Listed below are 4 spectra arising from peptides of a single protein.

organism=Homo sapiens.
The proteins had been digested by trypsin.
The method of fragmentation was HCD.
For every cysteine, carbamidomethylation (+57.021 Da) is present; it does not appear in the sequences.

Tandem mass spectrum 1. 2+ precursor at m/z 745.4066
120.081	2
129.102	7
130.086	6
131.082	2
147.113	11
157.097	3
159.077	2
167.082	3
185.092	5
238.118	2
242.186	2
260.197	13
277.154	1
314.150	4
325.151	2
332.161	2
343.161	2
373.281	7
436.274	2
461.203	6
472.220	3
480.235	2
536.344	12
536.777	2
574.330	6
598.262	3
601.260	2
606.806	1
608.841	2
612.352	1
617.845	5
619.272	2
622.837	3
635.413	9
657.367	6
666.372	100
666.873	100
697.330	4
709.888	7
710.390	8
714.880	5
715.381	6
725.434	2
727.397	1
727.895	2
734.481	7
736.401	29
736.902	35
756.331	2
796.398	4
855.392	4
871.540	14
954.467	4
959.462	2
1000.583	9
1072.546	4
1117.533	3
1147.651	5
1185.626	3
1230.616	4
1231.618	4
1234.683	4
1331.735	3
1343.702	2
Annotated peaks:
F immonium	120.081
y(1)-H2O	129.102
y(1)-NH3	130.086
a(2)	131.082
y(1)	147.113
internal SP-CO	157.097
b(2)	159.077
internal SP-H2O	167.082
internal SP	185.092
b(3)-H2O	238.118
y(2)-H2O	242.186
y(2)	260.197
internal YL	277.154
internal PSF-H2O	314.150
b(4)-H2O	325.151
internal PSF	332.161
b(4)	343.161
y(3)	373.281
y(7)²⁺	436.274
internal PSFE	461.203
b(5)-H2O	472.220
y(4)	536.344
y(9)²⁺	574.330
internal PSFEH	598.262
b(6)-H2O	601.260
b(11)-H2O²⁺	606.806
y(10)-H2O²⁺	608.841
y(10)²⁺	617.845
b(6)	619.272
y(5)	635.413
y(11)-H2O²⁺	657.367
y(11)²⁺	666.372
y(11)²⁺ isotope	666.873
internal PSFEHV	697.330
y(12)²⁺	709.888
y(12)²⁺ isotope	710.390
y(6)	734.481
p-H2O²⁺	736.401
p-H2O²⁺ isotope	736.902
b(7)	756.331
b(8)	855.392
y(7)	871.540
b(9)	954.467
y(8)	1000.583
b(10)	1117.533
y(9)	1147.651
b(11)	1230.616
b(11) isotope	1231.618
y(10)	1234.683
y(11)	1331.735
b(12)	1343.702
Ranking:
1. ASPSFEHVVYLLK	almost certain

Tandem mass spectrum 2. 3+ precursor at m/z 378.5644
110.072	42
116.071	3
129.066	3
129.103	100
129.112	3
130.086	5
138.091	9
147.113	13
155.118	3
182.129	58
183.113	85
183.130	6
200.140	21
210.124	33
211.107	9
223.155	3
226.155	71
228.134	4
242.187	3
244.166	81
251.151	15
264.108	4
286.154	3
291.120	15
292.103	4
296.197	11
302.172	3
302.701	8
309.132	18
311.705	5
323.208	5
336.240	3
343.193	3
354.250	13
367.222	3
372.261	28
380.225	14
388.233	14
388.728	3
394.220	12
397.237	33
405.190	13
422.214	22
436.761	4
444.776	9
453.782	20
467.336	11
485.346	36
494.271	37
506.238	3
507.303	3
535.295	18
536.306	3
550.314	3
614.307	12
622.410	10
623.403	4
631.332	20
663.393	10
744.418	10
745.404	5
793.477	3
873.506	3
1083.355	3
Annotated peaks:
H immonium	110.072
y(1)-H2O	129.103
y(1)-NH3	130.086
y(1)	147.113
a(2)	200.140
b(2)-H2O	210.124
b(2)-NH3	211.107
internal HL-CO	223.155
y(2)-H2O	226.155
b(2)	228.134
internal LK	242.187
y(2)	244.166
internal HL	251.151
internal GNH	309.132
y(5)²⁺	311.705
b(3)-H2O	323.208
y(3)-H2O	354.250
y(3)	372.261
y(7)-NH3²⁺	388.728
y(7)²⁺	397.237
internal IGNH	422.214
b(8)-H2O²⁺	436.761
y(8)²⁺	453.782
y(4)-H2O	467.336
y(4)	485.346
b(5)-H2O	494.271
y(5)	622.410
b(6)-H2O	631.332
b(7)-H2O	744.418
b(7)-NH3	745.404
Ranking:
1. QVIGNHLKPK	almost certain

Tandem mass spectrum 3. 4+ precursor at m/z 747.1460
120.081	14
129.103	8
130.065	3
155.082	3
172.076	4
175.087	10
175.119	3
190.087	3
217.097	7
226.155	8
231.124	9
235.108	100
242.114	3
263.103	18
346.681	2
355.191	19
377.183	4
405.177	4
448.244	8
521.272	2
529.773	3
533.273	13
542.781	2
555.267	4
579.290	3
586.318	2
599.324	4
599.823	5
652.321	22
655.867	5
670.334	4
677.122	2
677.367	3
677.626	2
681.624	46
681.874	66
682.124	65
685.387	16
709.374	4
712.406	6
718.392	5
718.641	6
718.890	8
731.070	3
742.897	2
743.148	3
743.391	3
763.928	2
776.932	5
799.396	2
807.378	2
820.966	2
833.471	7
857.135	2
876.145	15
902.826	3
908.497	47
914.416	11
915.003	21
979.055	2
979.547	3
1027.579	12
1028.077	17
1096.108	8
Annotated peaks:
F immonium	120.081
internal PG	155.082
y(1)	175.119
internal PK	226.155
a(2)	235.108
internal PGS	242.114
b(2)	263.103
y(5)-NH3²⁺	346.681
y(5)²⁺	355.191
internal PGSY	405.177
internal PGSYK	533.273
y(8)²⁺	542.781
b(10)²⁺	579.290
y(9)²⁺	599.324
y(9)²⁺ isotope	599.823
y(10)²⁺	655.867
internal PGSYKH	670.334
y(22)⁴⁺	681.624
y(22)⁴⁺ isotope	681.874
y(22)⁴⁺ 2nd isotope	682.124
y(16)³⁺	685.387
y(5)	709.374
y(11)²⁺	712.406
y(23)⁴⁺	718.392
y(23)⁴⁺ isotope	718.641
y(23)⁴⁺ 2nd isotope	718.890
y(17)³⁺	731.070
p-NH3⁴⁺	742.897
p-NH3⁴⁺ isotope	743.148
y(12)²⁺	776.932
y(6)-NH3	807.378
y(13)²⁺	833.471
y(20)³⁺	857.135
y(21)³⁺	876.145
y(22)³⁺	908.497
b(8)-H2O	914.416
y(14)²⁺	915.003
y(15)²⁺	979.055
y(16)²⁺	1027.579
y(16)²⁺ isotope	1028.077
y(17)²⁺	1096.108
Ranking:
1. DFPGSYKHPKYLELILLFDQSRYR	almost certain

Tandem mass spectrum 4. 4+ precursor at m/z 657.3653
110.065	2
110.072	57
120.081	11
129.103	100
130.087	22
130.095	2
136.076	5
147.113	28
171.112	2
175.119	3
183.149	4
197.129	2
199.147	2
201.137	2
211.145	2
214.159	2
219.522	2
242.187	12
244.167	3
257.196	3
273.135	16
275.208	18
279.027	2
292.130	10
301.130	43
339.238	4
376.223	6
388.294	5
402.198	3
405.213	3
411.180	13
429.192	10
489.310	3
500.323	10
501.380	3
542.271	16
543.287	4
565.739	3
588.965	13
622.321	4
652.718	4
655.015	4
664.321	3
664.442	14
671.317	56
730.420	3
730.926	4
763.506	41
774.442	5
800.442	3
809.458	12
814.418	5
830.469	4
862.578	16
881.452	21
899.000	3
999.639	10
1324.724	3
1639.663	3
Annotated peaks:
H immonium	110.072
F immonium	120.081
y(1)-H2O	129.103
y(1)-NH3	130.087
Y immonium	136.076
y(1)	147.113
internal PL-CO	183.149
internal VV	199.147
internal PL	211.145
internal LK	242.187
y(2)-H2O	257.196
a(2)	273.135
y(2)	275.208
internal YQ	292.130
b(2)	301.130
internal PLK	339.238
internal VYL	376.223
y(3)	388.294
internal YQI	405.213
b(3)-H2O	411.180
b(3)	429.192
internal VYLL	489.310
y(8)²⁺	500.323
y(4)	501.380
b(4)	542.271
b(15)³⁺	588.965
y(17)³⁺	652.718
b(17)³⁺	655.015
y(5)	664.442
b(5)	671.317
y(12)²⁺	730.420
y(12)²⁺ isotope	730.926
y(6)	763.506
y(14)-H2O²⁺	800.442
y(14)²⁺	809.458
b(14)²⁺	814.418
y(21)³⁺	830.469
y(7)	862.578
b(7)	881.452
y(8)	999.639
Ranking:
1. HYQIEPLKASPSFEHVVYLLKK	almost certain

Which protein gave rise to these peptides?
Disintegrin and metalloproteinase domain-containing protein 30 (ADAM30, Q9UKF2).

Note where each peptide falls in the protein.
HYQIEPLKASPSFEHVVYLLKK (143-164), ASPSFEHVVYLLK (151-163), DFPGSYKHPKYLELILLFDQSRYR (194-217), QVIGNHLKPK (710-719).

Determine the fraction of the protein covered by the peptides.
Sequence coverage: 56/790 residues, 7%.